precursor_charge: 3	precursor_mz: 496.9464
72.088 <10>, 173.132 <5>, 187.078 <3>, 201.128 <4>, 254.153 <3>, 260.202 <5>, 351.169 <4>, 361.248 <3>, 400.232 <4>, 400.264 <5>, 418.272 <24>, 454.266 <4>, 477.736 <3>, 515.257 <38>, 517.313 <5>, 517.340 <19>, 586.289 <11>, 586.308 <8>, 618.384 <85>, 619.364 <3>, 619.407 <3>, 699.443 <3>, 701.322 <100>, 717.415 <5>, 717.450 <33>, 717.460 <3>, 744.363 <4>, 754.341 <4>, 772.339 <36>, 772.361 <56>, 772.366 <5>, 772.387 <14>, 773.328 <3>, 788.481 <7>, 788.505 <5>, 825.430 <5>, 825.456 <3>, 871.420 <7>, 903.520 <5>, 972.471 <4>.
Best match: RAATDADAVTVGTLK (prob. 0.99)
Molecular formula: C62H109N19O23
Monoisotopic mass: 1487.7944 Da
Matched intensity: 78%
Backbone bonds with an ion: 10 of 14
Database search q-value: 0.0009
Protein match: 43 kDa cement protein 1 (A0A1P8YQF5)
Residues: 66-80
Taxon: Amphibalanus amphitrite
Measured neutral mass: 1487.817 Da
Stretches of unproven order: R1-T4, L14-K15
Peak assignments: y4-17^2 at 201.128 | y2 at 260.202 | b7^2 at 351.169 | y3 at 361.248 | b4 at 400.232 | y4-18 at 400.264 | y4 at 418.272 | b10-18^2 at 477.736 | b5 at 515.257 | y5 at 517.340 | b6 at 586.289 | y6 at 618.384 | y7-18 at 699.443 | b7 at 701.322 | y7 at 717.450 | a8 at 744.363 | b8-18 at 754.341 | b8 at 772.361 | y8 at 788.481 | b9 at 871.420 | y9 at 903.520 | b10 at 972.471

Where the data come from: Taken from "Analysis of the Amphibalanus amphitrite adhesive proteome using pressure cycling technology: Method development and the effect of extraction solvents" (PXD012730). The sample was sourced from Amphibalanus amphitrite. The sample: material: adhesive (gummy glue). Enzyme: trypsin. Data were collected on TripleTOF 5600.